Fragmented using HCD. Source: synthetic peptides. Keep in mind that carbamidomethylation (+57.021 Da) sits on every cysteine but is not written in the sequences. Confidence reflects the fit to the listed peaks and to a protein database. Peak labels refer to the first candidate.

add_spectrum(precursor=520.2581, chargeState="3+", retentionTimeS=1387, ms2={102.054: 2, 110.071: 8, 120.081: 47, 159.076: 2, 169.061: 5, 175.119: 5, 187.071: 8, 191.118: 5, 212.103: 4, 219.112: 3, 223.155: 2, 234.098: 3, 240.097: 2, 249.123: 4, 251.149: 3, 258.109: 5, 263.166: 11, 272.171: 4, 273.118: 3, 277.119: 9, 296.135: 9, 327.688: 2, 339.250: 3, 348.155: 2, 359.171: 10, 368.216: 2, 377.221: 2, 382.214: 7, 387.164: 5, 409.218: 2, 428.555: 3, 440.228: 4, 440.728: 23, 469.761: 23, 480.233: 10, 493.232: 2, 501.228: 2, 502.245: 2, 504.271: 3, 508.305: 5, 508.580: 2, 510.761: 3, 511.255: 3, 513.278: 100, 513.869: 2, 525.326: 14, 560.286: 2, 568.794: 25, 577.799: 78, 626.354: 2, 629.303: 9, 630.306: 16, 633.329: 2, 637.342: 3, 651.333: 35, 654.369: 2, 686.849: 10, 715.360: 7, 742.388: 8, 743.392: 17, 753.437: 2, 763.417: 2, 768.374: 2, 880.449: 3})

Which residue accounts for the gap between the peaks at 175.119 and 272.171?
A residue mass of 97.053, that of proline (P), matches the observed gap of 97.052.

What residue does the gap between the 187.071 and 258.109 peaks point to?
It works out to 71.038, which fits alanine (A) (residue mass 71.037).

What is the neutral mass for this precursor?
That works out to 1557.752 Da: (m/z − 1.00728) × 3.

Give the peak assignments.
  175.12 y1
  272.17 y2
  525.33 y4
  263.17 y4 2+
  654.37 y5
  327.69 y5 2+
  753.44 y6
  377.22 y6 2+
  469.76 y8 2+
  513.28 y9 2+
  577.80 y10 2+
  651.33 y11 2+
  686.85 y12 2+
  715.36 y13 2+
  187.07 b2
  258.11 b3
  637.34 y5-NH3
  368.22 y6-H2O 2+
  504.27 y9-H2O 2+
  568.79 y10-H2O 2+
  169.06 b2-H2O
  240.10 b3-H2O
  387.16 b4-H2O
  102.05 a1
  159.08 a2
  191.12 internal AF-CO
  219.11 internal AF
  249.12 internal FE-CO
  273.12 internal SGQ
  277.12 internal FE
  348.16 internal AFE
  120.08 F immonium

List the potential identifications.
1. EGAFESGQVEPRPR (99%)

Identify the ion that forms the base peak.
mz=513.278; ion=y9 2+; description=the last 9 residues (SGQVEPRPR), charge 2+

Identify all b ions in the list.
b2 and b3.

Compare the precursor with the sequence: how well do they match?
The m/z calculates to 520.2585, so the error is -0.7 ppm.

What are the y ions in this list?
y1, y2, y4, y5, y6, y8, y9, y10, y11, y12 and y13.